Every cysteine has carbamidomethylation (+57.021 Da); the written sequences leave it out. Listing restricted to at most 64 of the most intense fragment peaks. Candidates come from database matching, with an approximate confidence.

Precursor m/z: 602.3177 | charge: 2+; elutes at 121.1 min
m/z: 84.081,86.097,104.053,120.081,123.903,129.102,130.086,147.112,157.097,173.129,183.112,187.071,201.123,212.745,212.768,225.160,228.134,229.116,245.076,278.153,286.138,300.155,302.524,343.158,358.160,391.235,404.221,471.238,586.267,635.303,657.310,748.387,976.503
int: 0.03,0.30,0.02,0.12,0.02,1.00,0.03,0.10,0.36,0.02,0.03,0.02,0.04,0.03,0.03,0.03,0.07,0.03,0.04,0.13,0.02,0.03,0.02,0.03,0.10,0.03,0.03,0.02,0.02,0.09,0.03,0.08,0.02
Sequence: GVADLLDEIMK
Assignment confidence: 75%
Competing matches: GVADLLDELMK (confidence 20%)
The sequence fits with Ile and with Leu.
Precursor neutral mass: 1202.621 Da
Explained peaks (best match): 147.112 = y1, 278.153 = y2, 391.235 = y3, 635.303 = y5, 748.387 = y6, 976.503 = y8, 157.097 = b2, 228.134 = b3, 343.158 = b4, 130.086 = y1-NH3, 129.102 = a2, 187.071 = int AD, 201.123 = int DL-CO, 229.116 = int DL, 245.076 = int DE, 286.138 = int VAD, 300.155 = int ADL, 358.160 = int LDE, 84.081 = imm. K-NH3, 86.097 = imm. L/I, 104.053 = imm. M

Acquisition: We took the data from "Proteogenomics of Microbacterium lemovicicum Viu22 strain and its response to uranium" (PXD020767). Origin (species): Microbacterium sp. LEw-1055. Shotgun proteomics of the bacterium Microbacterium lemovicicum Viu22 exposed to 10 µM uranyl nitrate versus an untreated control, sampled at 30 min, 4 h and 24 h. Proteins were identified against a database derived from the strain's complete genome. Sample conditions: strain: Viu22. The protease here was trypsin. The mass spectrometer was Q Exactive HF.